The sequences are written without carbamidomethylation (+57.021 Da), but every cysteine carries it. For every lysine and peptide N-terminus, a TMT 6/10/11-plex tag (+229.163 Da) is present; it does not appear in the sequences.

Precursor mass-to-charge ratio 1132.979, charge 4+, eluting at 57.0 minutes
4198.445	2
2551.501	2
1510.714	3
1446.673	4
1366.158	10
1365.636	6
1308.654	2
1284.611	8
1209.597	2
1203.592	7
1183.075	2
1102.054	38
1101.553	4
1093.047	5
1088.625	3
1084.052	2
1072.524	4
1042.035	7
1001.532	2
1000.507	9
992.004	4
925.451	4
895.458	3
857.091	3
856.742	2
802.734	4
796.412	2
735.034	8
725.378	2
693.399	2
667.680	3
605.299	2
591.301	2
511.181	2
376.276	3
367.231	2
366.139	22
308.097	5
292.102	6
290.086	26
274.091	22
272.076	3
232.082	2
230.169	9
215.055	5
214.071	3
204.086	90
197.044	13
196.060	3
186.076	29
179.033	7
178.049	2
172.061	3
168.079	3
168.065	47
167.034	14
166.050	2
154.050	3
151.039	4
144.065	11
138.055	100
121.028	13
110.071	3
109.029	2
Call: HTEQAEFHVSDN[Glycan:HexNAc4Hex5NeuAc1NeuGc2]K at M+1, probability 90%
Mods: an N-glycan of composition HexNAc4Hex5NeuAc1NeuGc2 on N12 | Molecular formula: C176[13C]8H289N29[15N]2O99 | Calculated mass: 4526.8742 Da | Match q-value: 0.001 | Observed mass: 4527.887 Da (M+1 peak)
What each peak is: 110.07 imm H | 138.06 oxonium HexNAc fragment | 144.07 oxonium HexNAc fragment | 168.07 oxonium HexNAc-2H2O | 186.08 oxonium HexNAc-H2O | 204.09 oxonium HexNAc | 230.17 tag ion | 274.09 oxonium NeuAc-H2O | 290.09 oxonium NeuGc-H2O | 292.10 oxonium NeuAc | 308.10 oxonium NeuGc | 366.14 oxonium HexHexNAc | 367.23 b1 | 376.28 y1 | 605.30 b8++ | 725.38 b4 | 735.03 Y1+++ | 796.41 b5 | 802.73 Y2+++ | 856.74 Y3+++ | 925.45 b6 | 1000.51 Y0++ | 1072.52 b7 | 1102.05 Y1++ | 1203.59 Y2++ | 1209.60 b8 | 1284.61 Y3++ | 1308.65 b9 | 1365.64 Y4++ | 1446.67 Y5++ | 1510.71 b11

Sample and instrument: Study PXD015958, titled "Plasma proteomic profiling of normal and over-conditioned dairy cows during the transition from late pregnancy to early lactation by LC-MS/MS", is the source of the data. The sample was taken from Bos taurus. Experimental condition: strain: Holstein; material: blood plasma. Digestion protease: trypsin. Spectrometer: Q Exactive Plus.